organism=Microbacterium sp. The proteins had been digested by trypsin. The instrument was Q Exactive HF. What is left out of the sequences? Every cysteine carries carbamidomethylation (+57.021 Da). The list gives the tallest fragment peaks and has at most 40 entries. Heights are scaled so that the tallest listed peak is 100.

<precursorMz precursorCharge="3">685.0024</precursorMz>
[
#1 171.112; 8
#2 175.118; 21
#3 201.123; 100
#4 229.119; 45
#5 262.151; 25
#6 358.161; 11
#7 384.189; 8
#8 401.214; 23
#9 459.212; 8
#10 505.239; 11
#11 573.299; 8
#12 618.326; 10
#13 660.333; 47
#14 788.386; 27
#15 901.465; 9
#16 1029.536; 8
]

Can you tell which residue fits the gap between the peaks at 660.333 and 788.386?
It works out to 128.053, which fits glutamine (Q) (residue mass 128.059).

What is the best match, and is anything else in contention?
DIETPPANGEQLQSTAPER
Probability: 99%

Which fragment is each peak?
mz,ion
175.118,y_1
401.214,y_3
573.299,y_5
660.333,y_6
788.386,y_7
901.465,y_8
1029.536,y_9
229.119,b_2
358.161,b_3
459.212,b_4
384.189,y_3-NH3
201.123,a_2

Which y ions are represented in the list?
y1, y3, y5, y6, y7, y8 and y9.

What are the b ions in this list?
b2, b3 and b4.